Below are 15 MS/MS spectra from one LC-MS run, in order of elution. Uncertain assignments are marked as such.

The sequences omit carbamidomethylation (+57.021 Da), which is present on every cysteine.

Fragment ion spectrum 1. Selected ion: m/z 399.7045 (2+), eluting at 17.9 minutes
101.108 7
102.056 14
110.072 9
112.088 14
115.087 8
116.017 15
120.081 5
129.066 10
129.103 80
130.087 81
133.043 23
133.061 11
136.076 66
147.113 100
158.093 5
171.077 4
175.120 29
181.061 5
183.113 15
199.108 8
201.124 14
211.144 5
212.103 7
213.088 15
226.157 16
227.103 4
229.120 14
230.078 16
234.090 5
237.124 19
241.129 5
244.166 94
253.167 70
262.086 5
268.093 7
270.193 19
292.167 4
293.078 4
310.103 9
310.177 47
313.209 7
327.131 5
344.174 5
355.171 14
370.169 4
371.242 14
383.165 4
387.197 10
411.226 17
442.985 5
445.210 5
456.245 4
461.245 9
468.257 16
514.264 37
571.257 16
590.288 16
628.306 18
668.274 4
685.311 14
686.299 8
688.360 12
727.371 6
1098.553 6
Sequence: IDNPDPK [98%]
Bonds covered: 5 of 6 | Order not fixed by the main ion series: P4-D5
Annotation: immonium K 101.108, y1-H2O+ 129.103, y1-NH3+ 130.087, y1+ 147.113, a2+ 201.124, y2-H2O+ 226.157, b2+ 229.120, y2+ 244.166, internal-DNP 327.131, y4+ 456.245, y6+ 685.311

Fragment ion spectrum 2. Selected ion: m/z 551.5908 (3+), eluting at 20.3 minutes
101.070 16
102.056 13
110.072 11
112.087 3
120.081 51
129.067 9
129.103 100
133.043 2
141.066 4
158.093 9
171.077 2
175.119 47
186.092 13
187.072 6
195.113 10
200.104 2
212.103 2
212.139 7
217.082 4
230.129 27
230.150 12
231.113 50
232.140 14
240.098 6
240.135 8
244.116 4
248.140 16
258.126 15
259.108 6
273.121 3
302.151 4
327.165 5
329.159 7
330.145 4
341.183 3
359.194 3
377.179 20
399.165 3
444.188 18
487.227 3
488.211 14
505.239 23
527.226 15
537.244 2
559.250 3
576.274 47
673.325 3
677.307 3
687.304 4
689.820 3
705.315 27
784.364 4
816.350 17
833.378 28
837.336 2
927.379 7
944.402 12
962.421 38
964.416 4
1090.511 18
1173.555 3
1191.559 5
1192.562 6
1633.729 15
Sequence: QFADTKEQEAQSDR [99%]
Bonds covered: 9 of 13 | Order not fixed by the main ion series: Q1-D4, S12-D13
Annotation: a1+ 101.070, immonium E 102.056, immonium R-NH3 112.087, immonium F 120.081, y1-NH3+ 158.093, y1+ 175.119, internal-AD 187.072, internal-AQ 200.104, internal-TK-H2O 212.139, internal-DT 217.082, internal-TK 230.150, y4-H2O++ 244.116, a2+ 248.140, b2-H2O+ 258.126, b2-NH3+ 259.108, y2-NH3+ 273.121, b3-H2O+ 329.159, b3-NH3+ 330.145, internal-TKE-H2O 341.183, internal-TKE 359.194, y3+ 377.179, b4-H2O+ 444.188, y4-H2O+ 487.227, y4-NH3+ 488.211, y4+ 505.239, y9-NH3++ 537.244, y5-NH3+ 559.250, y5+ 576.274, b6-H2O+ 673.325, y6-H2O+ 687.304, y6+ 705.315, y7-NH3+ 816.350, y7+ 833.378, y8-H2O+ 944.402, y8+ 962.421, y9+ 1090.511, y10-H2O+ 1173.555, y10+ 1191.559, y10+ 13C 1192.562

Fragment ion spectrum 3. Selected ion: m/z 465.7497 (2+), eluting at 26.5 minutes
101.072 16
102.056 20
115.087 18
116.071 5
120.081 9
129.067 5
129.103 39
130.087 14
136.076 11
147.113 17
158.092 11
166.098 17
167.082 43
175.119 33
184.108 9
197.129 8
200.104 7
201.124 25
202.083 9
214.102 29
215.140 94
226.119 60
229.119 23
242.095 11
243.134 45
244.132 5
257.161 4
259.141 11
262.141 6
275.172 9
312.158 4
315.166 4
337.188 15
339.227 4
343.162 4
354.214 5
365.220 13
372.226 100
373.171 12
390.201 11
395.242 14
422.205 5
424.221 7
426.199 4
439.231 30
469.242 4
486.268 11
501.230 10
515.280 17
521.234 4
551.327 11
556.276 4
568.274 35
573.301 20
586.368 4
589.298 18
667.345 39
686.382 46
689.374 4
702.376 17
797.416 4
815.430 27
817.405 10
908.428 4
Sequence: LDLAQQDK [90%]
Bonds covered: 6 of 7 | Order not fixed by the main ion series: A4-Q5
Annotation: immonium Q 101.072, y1-H2O+ 129.103, y1-NH3+ 130.087, y1+ 147.113, a2+ 201.124, b2+ 229.119, y2-H2O+ 244.132, y2+ 262.141, y3-NH3+ 373.171, y3+ 390.201, y4-NH3+ 501.230, y5+ 589.298, y6+ 702.376, y7+ 817.405

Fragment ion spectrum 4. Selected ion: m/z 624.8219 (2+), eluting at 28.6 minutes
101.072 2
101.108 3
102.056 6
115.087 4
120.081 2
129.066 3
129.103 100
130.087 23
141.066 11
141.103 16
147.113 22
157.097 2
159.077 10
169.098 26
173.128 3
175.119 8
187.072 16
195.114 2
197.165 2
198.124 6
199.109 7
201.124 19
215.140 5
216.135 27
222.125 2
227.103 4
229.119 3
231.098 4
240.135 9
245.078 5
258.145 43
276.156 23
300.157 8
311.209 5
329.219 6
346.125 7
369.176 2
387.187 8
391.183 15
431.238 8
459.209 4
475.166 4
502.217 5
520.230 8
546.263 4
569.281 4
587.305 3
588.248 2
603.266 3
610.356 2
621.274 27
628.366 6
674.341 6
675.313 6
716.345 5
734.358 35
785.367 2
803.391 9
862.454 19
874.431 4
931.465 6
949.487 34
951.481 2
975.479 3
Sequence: ADISKLTEDEK [99%]
Bonds covered: 9 of 10 | Order not fixed by the main ion series: A1-D2
Annotation: immonium K 101.108, immonium E 102.056, y1-H2O+ 129.103, y1-NH3+ 130.087, y1+ 147.113, a2+ 159.077, internal-IS-CO 173.128, b2+ 187.072, internal-SK-H2O 198.124, internal-IS 201.124, internal-LT 215.140, internal-SK 216.135, internal-DI 229.119, internal-TE 231.098, internal-ED 245.078, b5++ 258.145, y2+ 276.156, b3+ 300.157, internal-ISK-H2O 311.209, internal-ISK 329.219, internal-TED 346.125, b4-H2O+ 369.176, b4+ 387.187, y3+ 391.183, internal-LTED 459.209, internal-TEDE 475.166, y4-H2O+ 502.217, y4+ 520.230, y5-H2O+ 603.266, b6-H2O+ 610.356, y5+ 621.274, b6+ 628.366, y6-H2O+ 716.345, y6+ 734.358, y7+ 862.454, y8+ 949.487

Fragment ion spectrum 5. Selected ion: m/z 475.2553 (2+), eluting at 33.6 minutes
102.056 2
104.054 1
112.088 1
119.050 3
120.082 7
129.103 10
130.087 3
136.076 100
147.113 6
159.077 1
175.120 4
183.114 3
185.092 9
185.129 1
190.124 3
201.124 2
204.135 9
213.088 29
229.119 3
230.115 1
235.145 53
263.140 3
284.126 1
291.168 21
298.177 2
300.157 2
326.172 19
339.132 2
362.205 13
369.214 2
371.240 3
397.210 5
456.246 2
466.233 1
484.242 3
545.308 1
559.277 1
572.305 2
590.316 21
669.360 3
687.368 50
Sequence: YVPDLASGK [99%]
Bonds covered: 6 of 8 | Order not fixed by the main ion series: Y1-V2, D4-L5
Annotation: y1-H2O+ 129.103, y1-NH3+ 130.087, immonium Y 136.076, y1+ 147.113, internal-AS 159.077, internal-PD-CO 185.092, internal-LA 185.129, internal-DL-CO 201.124, y2+ 204.135, internal-PD 213.088, internal-DL 229.119, a2+ 235.145, b2+ 263.140, y3+ 291.168, internal-DLA 300.157, internal-PDL 326.172, y4+ 362.205, internal-PDLA 397.210, internal-PDLAS 484.242, y6-H2O+ 572.305, y6+ 590.316, y7-H2O+ 669.360, y7+ 687.368

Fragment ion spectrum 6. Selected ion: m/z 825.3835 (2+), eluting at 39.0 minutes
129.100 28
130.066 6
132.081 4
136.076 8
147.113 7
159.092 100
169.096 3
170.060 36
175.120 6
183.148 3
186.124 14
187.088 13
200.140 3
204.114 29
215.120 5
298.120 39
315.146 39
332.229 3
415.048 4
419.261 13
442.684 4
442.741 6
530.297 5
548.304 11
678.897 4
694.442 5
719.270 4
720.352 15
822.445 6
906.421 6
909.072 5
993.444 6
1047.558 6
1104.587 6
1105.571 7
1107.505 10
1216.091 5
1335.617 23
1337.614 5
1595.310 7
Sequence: WQVENSWGDESGKK [99%]
Bonds covered: 7 of 13 | Order not fixed by the main ion series: W1-Q2, V3-E4, N5-W7, G8-D9, G12-K13
Annotation: y1+ 147.113, immonium W 159.092, internal-GK 186.124, b2-NH3+ 298.120, b2+ 315.146, y3+ 332.229, y4+ 419.261, y5-H2O+ 530.297, y5+ 548.304, y7+ 720.352, y10+ 1107.505, y12+ 1335.617

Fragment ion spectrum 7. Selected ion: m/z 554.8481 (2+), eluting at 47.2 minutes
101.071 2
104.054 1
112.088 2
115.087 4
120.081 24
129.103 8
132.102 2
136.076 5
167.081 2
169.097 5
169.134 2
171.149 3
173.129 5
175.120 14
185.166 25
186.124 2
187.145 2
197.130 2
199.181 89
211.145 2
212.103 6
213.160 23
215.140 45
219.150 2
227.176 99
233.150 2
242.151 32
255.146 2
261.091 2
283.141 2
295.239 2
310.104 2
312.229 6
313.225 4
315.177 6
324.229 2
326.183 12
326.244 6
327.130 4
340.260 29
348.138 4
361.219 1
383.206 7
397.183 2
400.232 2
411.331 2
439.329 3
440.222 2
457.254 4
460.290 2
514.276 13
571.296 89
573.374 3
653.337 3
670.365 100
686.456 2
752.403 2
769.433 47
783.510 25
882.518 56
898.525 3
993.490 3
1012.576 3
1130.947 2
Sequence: LILVVGGGGPAR [99%]
Bonds covered: 8 of 11 | Order not fixed by the main ion series: G9-A11
Annotation: immonium R-NH3 112.088, internal-PA 169.097, y1+ 175.120, internal-LV-CO 185.166, a2+ 199.181, internal-GGP 212.103, internal-LV 213.160, b2+ 227.176, internal-GGPA 283.141, internal-LVV 312.229, y3-NH3+ 326.183, internal-ILV 326.244, b3+ 340.260, y4-NH3+ 383.206, y4+ 400.232, a4+ 411.331, b4+ 439.329, y5-NH3+ 440.222, y5+ 457.254, y6+ 514.276, y7+ 571.296, y8-NH3+ 653.337, y8+ 670.365, y9-NH3+ 752.403, y9+ 769.433, y10+ 882.518

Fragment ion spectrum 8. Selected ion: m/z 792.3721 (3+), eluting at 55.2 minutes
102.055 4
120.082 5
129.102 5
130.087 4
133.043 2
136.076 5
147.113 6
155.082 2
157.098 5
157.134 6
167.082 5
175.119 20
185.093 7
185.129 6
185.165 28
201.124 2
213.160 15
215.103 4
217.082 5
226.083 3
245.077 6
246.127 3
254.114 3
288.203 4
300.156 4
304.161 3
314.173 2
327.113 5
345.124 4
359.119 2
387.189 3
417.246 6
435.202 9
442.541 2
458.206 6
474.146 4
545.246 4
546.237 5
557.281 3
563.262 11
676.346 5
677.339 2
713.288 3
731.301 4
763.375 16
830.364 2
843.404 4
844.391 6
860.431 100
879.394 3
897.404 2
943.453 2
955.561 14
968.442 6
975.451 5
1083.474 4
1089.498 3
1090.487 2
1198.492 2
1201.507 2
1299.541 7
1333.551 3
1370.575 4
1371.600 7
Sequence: LADSPSCIVVDENDPSLQMER [99%]
Bonds covered: 16 of 20 | Order not fixed by the main ion series: L1-A2, P5-C7, D11-E12
Annotation: immonium E 102.055, immonium C(cam) 133.043, internal-SP-CO 157.098, a2+ 157.134, internal-SP-H2O 167.082, y1+ 175.119, internal-SP 185.093, b2+ 185.129, internal-IV-CO 185.165, internal-SL 201.124, internal-IV 213.160, internal-VD 215.103, internal-DE-CO 217.082, internal-DE 245.077, b3+ 300.156, y2+ 304.161, internal-VVD 314.173, internal-PSC-H2O 327.113, internal-PSC 345.124, internal-DEN 359.119, b4+ 387.189, y3+ 435.202, internal-PSCI 458.206, internal-DEND 474.146, y9++ 545.246, y4-NH3+ 546.237, y4+ 563.262, y5+ 676.346, b7-H2O+ 713.288, b7+ 731.301, y6+ 763.375, y7-NH3+ 843.404, b8+ 844.391, y7+ 860.431, b9+ 943.453, y8+ 975.451, y9+ 1089.498, y10-NH3+ 1201.507, y11+ 1333.551

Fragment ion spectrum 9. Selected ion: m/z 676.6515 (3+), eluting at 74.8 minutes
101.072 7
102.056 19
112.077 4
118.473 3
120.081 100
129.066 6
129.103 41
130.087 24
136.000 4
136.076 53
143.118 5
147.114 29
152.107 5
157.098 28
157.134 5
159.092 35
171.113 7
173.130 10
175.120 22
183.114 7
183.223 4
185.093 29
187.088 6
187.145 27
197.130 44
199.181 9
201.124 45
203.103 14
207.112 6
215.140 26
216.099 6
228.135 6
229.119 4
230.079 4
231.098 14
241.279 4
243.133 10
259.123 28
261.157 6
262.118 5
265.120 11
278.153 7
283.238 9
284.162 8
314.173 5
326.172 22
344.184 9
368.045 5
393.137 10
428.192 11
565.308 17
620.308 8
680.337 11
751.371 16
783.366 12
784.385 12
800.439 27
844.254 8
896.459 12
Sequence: TTNEENTWTSLADYVQR [90%]
Bonds covered: 5 of 16 | Order not fixed by the main ion series: N3-L11, Y14-Q16
Annotation: immonium Q 101.072, immonium E 102.056, immonium Y 136.076, immonium W 159.092, y1+ 175.120, b2-H2O+ 185.093, b2+ 203.103, y4+ 565.308, y5+ 680.337, y6+ 751.371, y13-NH3++ 783.366

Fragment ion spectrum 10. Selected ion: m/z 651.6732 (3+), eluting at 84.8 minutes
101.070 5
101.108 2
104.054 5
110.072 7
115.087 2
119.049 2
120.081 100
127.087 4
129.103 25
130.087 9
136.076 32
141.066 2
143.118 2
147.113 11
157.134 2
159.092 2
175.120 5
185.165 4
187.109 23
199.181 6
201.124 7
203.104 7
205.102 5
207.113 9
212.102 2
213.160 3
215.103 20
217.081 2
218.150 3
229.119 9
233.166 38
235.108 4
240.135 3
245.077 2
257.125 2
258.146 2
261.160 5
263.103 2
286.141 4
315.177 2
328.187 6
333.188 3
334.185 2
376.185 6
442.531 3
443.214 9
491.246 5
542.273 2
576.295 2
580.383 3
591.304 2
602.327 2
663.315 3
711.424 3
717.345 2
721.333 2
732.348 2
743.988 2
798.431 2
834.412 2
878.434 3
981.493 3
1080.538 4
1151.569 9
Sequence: FIDVIDVATTSKNEMAAK [90%]
Bonds covered: 8 of 17 | Order not fixed by the main ion series: F1-I2, V4-V7, S11-K12, N13-A16
Annotation: immonium K 101.108, immonium M 104.054, immonium F 120.081, y1-H2O+ 129.103, y1-NH3+ 130.087, y1+ 147.113, internal-VI-CO 185.165, internal-DV-CO 187.109, y2-NH3+ 201.124, internal-TT 203.104, internal-VI 213.160, internal-DV 215.103, y2+ 218.150, internal-ID 229.119, a2+ 233.166, b2+ 261.160, internal-DVA 286.141, internal-IDV 328.187, b3+ 376.185, internal-DVID 443.214, y11++ 576.295, y6+ 663.315, y8+ 878.434, y10+ 1080.538, y11+ 1151.569

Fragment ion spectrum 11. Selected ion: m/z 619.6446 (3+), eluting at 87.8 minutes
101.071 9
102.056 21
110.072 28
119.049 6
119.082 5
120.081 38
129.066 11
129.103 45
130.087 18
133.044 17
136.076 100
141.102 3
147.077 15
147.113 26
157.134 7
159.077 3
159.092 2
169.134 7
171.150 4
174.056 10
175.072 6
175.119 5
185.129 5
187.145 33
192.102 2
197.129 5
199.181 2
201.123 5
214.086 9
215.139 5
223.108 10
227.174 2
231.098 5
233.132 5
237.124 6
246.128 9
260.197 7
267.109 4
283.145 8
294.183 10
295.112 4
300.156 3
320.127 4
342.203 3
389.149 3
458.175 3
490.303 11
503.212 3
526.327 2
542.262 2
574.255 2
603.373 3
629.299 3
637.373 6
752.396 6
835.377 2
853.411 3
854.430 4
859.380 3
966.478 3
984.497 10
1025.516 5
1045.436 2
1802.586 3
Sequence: SSYFM[Oxidation]LKDEHTELLK [90%]
Bonds covered: 6 of 14 | Order not fixed by the main ion series: Y3-K7, D8-H10, T11-E12
Annotation: immonium E 102.056, immonium H 110.072, immonium F 120.081, y1-H2O+ 129.103, y1-NH3+ 130.087, immonium Y 136.076, a2+ 147.077, y1+ 147.113, b2+ 175.072, y3++ 187.145, internal-LL-CO 199.181, internal-LL 227.174, internal-TE 231.098, y2+ 260.197, internal-EH 267.109, internal-FM[Oxidation] 295.112, b3-H2O+ 320.127, internal-YFM[Oxidation] 458.175, y5+ 603.373, y8+ 984.497

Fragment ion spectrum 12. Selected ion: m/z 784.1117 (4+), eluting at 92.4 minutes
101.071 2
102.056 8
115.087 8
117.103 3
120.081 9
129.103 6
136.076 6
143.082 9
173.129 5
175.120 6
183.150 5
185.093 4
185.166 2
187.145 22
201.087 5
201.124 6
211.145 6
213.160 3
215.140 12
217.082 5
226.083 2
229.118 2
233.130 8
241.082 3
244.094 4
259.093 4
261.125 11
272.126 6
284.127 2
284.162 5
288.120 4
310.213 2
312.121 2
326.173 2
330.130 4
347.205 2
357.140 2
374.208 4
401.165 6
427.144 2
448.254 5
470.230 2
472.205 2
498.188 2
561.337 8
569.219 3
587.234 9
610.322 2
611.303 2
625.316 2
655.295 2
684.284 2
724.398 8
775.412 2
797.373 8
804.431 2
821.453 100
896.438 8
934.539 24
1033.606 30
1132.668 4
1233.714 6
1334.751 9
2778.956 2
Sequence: TIVCGDNYFNDHTDECMAFIQDVLKK [60%] or none of these [40%]
Annotation: immonium Q 101.071, immonium E 102.056, immonium F 120.081, y1-H2O+ 129.103, immonium Y 136.076, a2+ 187.145, b2+ 215.140
Likely also present: AAEEADPLVENGLSEASITTVVLPYITTAR [z=4] - b2+ 143.082, y1+ 175.120, b3+ 272.126, y3+ 347.205, b4+ 401.165, y4+ 448.254, b5+ 472.205, y5+ 561.337, b6+ 587.234, b7+ 684.284, y6+ 724.398, b8+ 797.373, y7+ 821.453, b9+ 896.438, y8+ 934.539, y9+ 1033.606, y10+ 1132.668, y11+ 1233.714

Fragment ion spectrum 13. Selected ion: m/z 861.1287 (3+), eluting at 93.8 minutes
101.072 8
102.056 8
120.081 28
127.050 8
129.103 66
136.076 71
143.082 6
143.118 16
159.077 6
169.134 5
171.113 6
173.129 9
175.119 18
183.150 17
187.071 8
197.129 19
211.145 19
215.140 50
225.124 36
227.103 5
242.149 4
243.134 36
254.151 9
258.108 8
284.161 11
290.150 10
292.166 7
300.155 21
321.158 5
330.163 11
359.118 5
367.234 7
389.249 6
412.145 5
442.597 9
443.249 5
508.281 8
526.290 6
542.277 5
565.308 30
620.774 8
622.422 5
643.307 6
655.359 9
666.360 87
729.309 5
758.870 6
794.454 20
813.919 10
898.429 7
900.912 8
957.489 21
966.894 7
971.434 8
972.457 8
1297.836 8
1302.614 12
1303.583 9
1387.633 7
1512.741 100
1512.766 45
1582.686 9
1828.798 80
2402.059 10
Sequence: ELGITSLELLPIQEFNEHELTR [90%]
Bonds covered: 8 of 21 | Order not fixed by the main ion series: E1-L2, I4-L10, P11-I12, Q13-F15, N16-E17, H18-E19, L20-T21
Annotation: immonium Q 101.072, a1+ 102.056, immonium F 120.081, y1+ 175.119, a2+ 215.140, b2-H2O+ 225.124, b2+ 243.134, b3+ 300.155, y3+ 389.249, internal-SLEL 443.249, y5+ 655.359, y7+ 898.429, y10+ 1302.614, y12+ 1512.741

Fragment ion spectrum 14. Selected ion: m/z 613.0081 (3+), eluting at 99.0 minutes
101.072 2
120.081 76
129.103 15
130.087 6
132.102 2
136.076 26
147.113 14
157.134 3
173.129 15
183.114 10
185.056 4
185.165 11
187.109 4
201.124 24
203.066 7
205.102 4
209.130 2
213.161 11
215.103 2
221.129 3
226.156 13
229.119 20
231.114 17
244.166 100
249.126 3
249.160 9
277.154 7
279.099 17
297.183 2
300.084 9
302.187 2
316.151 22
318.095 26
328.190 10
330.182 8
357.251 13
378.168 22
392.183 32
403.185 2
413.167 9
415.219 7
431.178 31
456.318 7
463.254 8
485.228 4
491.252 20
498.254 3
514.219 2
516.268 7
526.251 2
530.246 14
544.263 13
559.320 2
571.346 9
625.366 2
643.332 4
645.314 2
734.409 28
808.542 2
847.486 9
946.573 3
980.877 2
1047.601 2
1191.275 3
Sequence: LDSDLVFTVLYDVLPK [99%]
Bonds covered: 14 of 15 | Order not fixed by the main ion series: L1-D2
Annotation: immonium F 120.081, y1-H2O+ 129.103, y1-NH3+ 130.087, immonium Y 136.076, y1+ 147.113, internal-DS-H2O 185.056, internal-LV-CO 185.165, internal-DV-CO 187.109, a2+ 201.124, internal-DS 203.066, internal-LV 213.161, internal-DV 215.103, internal-FT-CO 221.129, y2-H2O+ 226.156, b2+ 229.119, internal-FT-H2O 231.114, y2+ 244.166, internal-FT 249.126, internal-LY-CO 249.160, internal-LY 277.154, internal-YD 279.099, internal-DSD-H2O 300.084, b3+ 316.151, internal-DSD 318.095, internal-DLV 328.190, y3+ 357.251, internal-YDV 378.168, internal-LYD 392.183, a4+ 403.185, b4-H2O+ 413.167, internal-SDLV 415.219, b4+ 431.178, y4+ 456.318, internal-VLYD 491.252, a5+ 516.268, b5-H2O+ 526.251, b5+ 544.263, y5+ 571.346, b6+ 643.332, y6+ 734.409, y7+ 847.486, y8+ 946.573, y9+ 1047.601

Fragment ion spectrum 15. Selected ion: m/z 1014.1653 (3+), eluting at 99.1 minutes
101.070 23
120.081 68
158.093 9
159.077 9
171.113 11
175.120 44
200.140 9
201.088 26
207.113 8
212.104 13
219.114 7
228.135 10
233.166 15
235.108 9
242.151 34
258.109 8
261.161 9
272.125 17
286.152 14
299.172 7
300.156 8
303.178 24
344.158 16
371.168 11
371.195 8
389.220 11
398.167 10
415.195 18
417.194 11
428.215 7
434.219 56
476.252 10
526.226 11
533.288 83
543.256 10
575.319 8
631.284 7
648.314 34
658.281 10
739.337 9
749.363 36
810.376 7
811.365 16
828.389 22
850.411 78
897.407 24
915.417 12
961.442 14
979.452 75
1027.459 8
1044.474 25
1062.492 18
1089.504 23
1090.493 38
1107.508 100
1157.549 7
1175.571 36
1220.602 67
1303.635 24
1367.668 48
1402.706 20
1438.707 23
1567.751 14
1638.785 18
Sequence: ASANAQDGISFIQVAEAFLQETTDVMQR [99%]
Bonds covered: 24 of 27 | Order not fixed by the main ion series: A1-S2, A3-N4, G8-I9
Annotation: immonium Q 101.070, immonium F 120.081, y1-NH3+ 158.093, b2+ 159.077, internal-GI 171.113, y1+ 175.120, internal-QV-CO 200.140, internal-AE 201.088, internal-SF-CO 207.113, b3-H2O+ 212.104, internal-AF 219.114, internal-QV 228.135, internal-FI-CO 233.166, internal-SF 235.108, internal-IQ 242.151, internal-QE 258.109, internal-FI 261.161, internal-AEA 272.125, y2-NH3+ 286.152, internal-QVA 299.172, internal-VAE 300.156, y2+ 303.178, b4+ 344.158, internal-LQE 371.195, internal-FIQ 389.220, b5-NH3+ 398.167, b5+ 415.195, y3-NH3+ 417.194, internal-QVAE 428.215, y3+ 434.219, internal-SFIQ 476.252, b6-NH3+ 526.226, y4+ 533.288, b6+ 543.256, y5-NH3+ 631.284, y5+ 648.314, b7+ 658.281, y6+ 749.363, b9-H2O+ 810.376, b9-NH3+ 811.365, b9+ 828.389, y7+ 850.411, b10-H2O+ 897.407, b10+ 915.417, y8-H2O+ 961.442, y8+ 979.452, b11-H2O+ 1044.474, b11+ 1062.492, y9-H2O+ 1089.504, y9-NH3+ 1090.493, y9+ 1107.508, b12+ 1175.571, y10+ 1220.602, b13+ 1303.635, y11+ 1367.668, b14+ 1402.706, y12+ 1438.707, y13+ 1567.751, y14+ 1638.785

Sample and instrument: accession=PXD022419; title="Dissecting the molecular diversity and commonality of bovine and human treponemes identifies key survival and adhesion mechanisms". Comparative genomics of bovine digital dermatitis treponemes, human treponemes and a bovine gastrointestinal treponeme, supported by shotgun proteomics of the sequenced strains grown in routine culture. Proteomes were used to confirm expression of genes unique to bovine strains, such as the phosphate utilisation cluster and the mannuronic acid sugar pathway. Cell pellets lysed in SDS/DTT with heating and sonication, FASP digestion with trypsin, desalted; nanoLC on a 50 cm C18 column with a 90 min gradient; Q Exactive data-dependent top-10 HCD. Sample conditions: organism: Treponema sp. T19; material: cell pellet. Proteins were proteolysed with trypsin. The spectra were recorded on Q Exactive.